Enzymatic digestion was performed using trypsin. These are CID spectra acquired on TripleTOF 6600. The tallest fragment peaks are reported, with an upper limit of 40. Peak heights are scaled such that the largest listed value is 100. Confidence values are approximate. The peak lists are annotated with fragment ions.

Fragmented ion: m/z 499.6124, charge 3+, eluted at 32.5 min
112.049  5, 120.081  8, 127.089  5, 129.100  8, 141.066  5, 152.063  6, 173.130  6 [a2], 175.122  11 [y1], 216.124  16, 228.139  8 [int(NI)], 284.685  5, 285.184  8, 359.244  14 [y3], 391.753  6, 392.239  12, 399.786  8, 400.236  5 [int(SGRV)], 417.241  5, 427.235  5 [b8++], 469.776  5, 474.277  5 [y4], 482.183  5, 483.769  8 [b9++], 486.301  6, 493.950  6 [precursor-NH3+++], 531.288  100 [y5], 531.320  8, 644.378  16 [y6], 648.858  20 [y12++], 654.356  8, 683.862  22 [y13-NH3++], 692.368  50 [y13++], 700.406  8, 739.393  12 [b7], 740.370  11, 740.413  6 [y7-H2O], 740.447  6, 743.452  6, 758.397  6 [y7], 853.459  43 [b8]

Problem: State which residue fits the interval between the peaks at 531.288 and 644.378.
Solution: Gap: 113.090 | Match: leucine or isoleucine (L/I) | Residue mass: 113.084

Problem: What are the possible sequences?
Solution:
  LSGRVPENIGDLAR - 0.99